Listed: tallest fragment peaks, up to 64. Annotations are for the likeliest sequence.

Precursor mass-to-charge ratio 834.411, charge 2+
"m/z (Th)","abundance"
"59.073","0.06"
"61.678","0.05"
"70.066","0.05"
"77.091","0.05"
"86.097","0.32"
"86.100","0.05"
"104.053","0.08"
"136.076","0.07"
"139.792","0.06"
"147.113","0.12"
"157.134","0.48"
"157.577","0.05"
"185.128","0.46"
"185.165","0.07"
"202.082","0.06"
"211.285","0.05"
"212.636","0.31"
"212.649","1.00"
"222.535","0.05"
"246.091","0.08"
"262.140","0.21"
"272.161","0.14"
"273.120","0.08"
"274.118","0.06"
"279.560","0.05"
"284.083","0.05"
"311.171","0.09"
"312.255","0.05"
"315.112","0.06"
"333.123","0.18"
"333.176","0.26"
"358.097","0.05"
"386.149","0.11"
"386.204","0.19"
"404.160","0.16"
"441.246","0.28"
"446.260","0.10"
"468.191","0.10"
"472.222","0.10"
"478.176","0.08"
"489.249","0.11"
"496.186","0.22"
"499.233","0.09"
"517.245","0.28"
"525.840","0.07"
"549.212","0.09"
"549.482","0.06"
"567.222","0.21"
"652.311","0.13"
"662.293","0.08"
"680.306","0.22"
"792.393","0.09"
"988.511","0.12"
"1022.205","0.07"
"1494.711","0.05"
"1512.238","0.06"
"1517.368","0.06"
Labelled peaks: 147.113 (y1 +K), 262.140 (y2 +D), 333.176 (y3 +A), 446.260 (y4 +L), 792.393 (y7 +SC[+57.0215]V), 988.511 (y9 +PV), 185.128 (b2 +AL), 272.161 (b3 +S), 386.204 (b5 +GG), 517.245 (b6 +M), 680.306 (b7 +Y), 311.171 (b4-18), 499.233 (b6-18), 662.293 (b7-18), 157.134 (a2), 489.249 (a6), 652.311 (a7), 202.082 (internal SGG), 246.091 (internal GGM), 333.123 (internal SGGM), 70.066 (imm(P)), 86.097 (imm(L/I)), 104.053 (imm(M)), 136.076 (imm(Y))
Top hit: ALSGGMYPVSC[+57.0215]VLADK (99%)
Molecular formula: C72H118N18O23S2
Theoretical neutral mass: 1666.8059 Da
Backbone bonds with an ion: 10 of 15
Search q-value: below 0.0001
Stretches of unproven order: A1-L2, P8-V9, S10-V12

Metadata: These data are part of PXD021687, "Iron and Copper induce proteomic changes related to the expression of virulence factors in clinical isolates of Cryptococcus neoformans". Organism of origin: Cryptococcus neoformans VNI. Sample details: strain: clinical isolate 2807 (VNI); material: cytoplasmic protein extract of yeast cells; medium: minimal medium. Peptides were generated by digestion with trypsin. The instrument was Q Exactive HF.